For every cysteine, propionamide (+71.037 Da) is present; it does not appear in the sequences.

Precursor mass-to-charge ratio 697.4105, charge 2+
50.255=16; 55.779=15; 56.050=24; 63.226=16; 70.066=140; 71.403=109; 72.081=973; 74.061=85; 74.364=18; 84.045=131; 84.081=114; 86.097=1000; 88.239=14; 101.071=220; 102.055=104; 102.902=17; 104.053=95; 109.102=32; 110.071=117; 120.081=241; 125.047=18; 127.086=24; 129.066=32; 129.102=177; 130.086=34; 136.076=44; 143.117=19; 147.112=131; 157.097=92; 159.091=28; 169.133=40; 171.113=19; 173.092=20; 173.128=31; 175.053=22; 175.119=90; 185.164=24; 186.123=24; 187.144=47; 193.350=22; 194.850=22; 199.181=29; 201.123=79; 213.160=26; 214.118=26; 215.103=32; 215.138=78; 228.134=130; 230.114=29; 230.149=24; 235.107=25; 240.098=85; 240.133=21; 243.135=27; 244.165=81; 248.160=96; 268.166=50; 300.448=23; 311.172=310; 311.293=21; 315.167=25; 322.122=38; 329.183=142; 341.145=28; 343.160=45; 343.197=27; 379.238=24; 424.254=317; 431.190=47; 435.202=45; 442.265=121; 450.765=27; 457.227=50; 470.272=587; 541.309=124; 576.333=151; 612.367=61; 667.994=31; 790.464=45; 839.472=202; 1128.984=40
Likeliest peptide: (+43.01)-LATLLGLQAPPTR, probability 90%
PTMs: carbamylation on the N-terminus
Chemical formula: C62H108N18O18
Theoretical neutral mass: 1392.8089 Da
Error: -1.8 ppm
Explained intensity: 53%
Cleavages seen: 9 of 12
Protein match: Eukaryotic translation initiation factor 3 subunit A (EIF3A, Q14152)
Position in protein: 355-367
Protein's organism: Homo sapiens
Fragment ions:
ion	m/z
imm. L/I	86.097
y4	470.272
b4-18	424.254
b3-18	311.172
imm. Q	101.071
y8	839.472
a1	129.102
b3	329.183
imm. P	70.066
imm. Q-17	84.045
b2	228.134
y5	541.309
b4	442.265
b1	157.097
y1	175.119
imm. T	74.061
internal-TL	215.138
b6	612.367
internal-TL-28	187.144
internal-AT	173.092
internal-LG-28	143.117
internal-LG	171.113

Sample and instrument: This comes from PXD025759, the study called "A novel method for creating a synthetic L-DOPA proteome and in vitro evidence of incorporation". Derived from Homo sapiens. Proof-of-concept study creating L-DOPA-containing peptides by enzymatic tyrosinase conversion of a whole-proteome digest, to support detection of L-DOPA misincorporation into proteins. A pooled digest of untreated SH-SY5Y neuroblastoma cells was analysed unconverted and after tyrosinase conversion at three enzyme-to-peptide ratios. Recorded for this sample: strain: SH-SY5Y; material: cell lysate tryptic digest (pooled, untreated cells); treatment: none (unconverted control digest); dose: none. The proteins underwent trypsin digestion. MS instrument: Q Exactive.